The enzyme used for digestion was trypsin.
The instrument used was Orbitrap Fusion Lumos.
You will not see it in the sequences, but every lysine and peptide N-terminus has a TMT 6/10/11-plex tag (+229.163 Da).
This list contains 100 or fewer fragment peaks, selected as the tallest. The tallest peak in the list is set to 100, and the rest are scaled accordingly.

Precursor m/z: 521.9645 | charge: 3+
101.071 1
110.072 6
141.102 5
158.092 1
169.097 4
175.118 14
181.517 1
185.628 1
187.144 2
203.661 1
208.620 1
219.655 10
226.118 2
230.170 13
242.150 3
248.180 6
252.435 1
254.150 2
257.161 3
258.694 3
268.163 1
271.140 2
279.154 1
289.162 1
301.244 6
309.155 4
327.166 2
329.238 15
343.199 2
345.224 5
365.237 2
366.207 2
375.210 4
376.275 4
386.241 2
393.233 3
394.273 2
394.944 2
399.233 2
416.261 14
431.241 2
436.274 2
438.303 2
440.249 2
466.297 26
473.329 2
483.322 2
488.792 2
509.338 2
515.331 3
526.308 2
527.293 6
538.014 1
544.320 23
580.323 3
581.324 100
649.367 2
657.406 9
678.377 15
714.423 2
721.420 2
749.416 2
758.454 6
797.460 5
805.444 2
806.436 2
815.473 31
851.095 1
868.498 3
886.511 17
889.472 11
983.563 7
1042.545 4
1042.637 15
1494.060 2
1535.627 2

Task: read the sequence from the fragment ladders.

The precursor, m/z 521.9645 with charge state 3+, has neutral mass 1562.872 Da.

y series, reading in from the C-terminus, initial value water plus a proton (19.018):
y1 175.118: +156.100 = R
y3 345.224: +170.106 = a gap that fits A + V, or G + L/I (order open)
y4 416.261: +71.037 = A
y5 544.320: +128.059 = Q
y6 657.406: +113.086 = L/I
y7 758.454: +101.048 = T
y8 815.473: +57.019 = G
y9 886.511: +71.038 = A
y10 983.563: +97.052 = P
From the last y ion to the intact peptide (MH+): 580.32 = an unresolved gap

For the b series, read from the N-terminus and start from a proton (1.007):
b1 329.238: +328.231 = V with the terminal +229.16
b2 466.297: +137.059 = H
b3 581.324: +115.027 = D
b4 678.377: +97.053 = P
b5 749.416: +71.039 = A
b6 806.436: +57.020 = G

So far the sequence reads VHDPAGTLQA(170.106 Da)R, with masses in place of the unread parts. Mass does not tell L from I, so L stands for either.

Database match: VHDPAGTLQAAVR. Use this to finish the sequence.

AV weighs 170.106, for the gap of 170.106.
Its calculated mass is 1562.873 Da, and the precursor gives 1562.872.

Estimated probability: 0.99
Peak annotations:
m/z 101.071: immonium Q
m/z 110.072: immonium H
m/z 141.102: int. PA-CO
m/z 158.092: y1-NH3
m/z 169.097: int. PA
m/z 175.118: y1
m/z 226.118: int. PAG
m/z 230.170: tag ion
m/z 242.150: int. LQ
m/z 257.161: y2-NH3
m/z 271.140: int. QAA
m/z 301.244: a1
m/z 327.166: int. PAGT
m/z 329.238: b1
m/z 343.199: int. TLQ
m/z 345.224: y3
m/z 366.207: b5-H2O++
m/z 375.210: b5++
m/z 399.233: y4-NH3
m/z 416.261: y4
m/z 438.303: a2
m/z 440.249: int. PAGTL
m/z 466.297: b2
m/z 527.293: y5-NH3
m/z 544.320: y5
m/z 581.324: b3
m/z 657.406: y6
m/z 678.377: b4
m/z 721.420: a5
m/z 749.416: b5
m/z 758.454: y7
m/z 797.460: y8-H2O
m/z 806.436: b6
m/z 815.473: y8
m/z 868.498: y9-H2O
m/z 886.511: y9
m/z 889.472: b7-H2O
m/z 983.563: y10